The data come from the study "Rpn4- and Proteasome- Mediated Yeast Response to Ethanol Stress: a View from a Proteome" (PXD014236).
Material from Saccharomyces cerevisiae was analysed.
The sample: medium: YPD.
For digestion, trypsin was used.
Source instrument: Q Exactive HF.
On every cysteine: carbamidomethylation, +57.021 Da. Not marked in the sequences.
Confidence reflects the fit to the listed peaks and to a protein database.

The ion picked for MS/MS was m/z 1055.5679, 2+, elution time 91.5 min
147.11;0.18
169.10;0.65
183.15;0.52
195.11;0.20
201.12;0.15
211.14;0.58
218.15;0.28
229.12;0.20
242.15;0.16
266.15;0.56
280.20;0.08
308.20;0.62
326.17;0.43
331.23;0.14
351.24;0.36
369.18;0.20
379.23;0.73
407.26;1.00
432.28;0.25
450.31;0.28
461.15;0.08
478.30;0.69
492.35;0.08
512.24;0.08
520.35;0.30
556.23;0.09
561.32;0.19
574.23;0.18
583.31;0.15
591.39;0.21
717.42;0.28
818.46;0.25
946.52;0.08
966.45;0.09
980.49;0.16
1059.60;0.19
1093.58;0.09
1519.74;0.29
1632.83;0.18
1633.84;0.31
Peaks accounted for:
- 147.11: y1 +K
- 218.15: y2 +A
- 331.23: y3 +I
- 432.28: y4 +T
- 561.32: y5 +E
- 717.42: y7 +GV
- 818.46: y8 +T
- 946.52: y9 +Q
- 1059.60: y10 +L
- 1519.74: y14
- 1632.83: y15 +I
- 169.10: b2 +AP
- 266.15: b3 +P
- 379.23: b4 +L
- 478.30: b5 +V
- 591.39: b6 +I
- 201.12: y2-NH3
- 351.24: a4
- 450.31: a5
- 183.15: int(PL-CO)
- 195.11: int(PP)
- 211.14: int(PL)
- 229.12: int(DL)
- 242.15: int(LQ)
- 308.20: int(PPL)
- 407.26: int(PPLV)
- 461.15: int(SEED)
- 520.35: int(PPLVI)
- 1633.84: y15 iso1
Top candidate: APPLVISEEDLQTGVETIAK (prob. 99%)
Mods: none | Calculated mass: 2109.1205 Da | Error: +0.3 ppm | Explained intensity: 86% | Cleavages seen: 14 of 19 | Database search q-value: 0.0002 | Organism: Saccharomyces cerevisiae | Observed mass: 2109.121 Da | Order taken from the database: A1-P2, S7-D10, G14-V15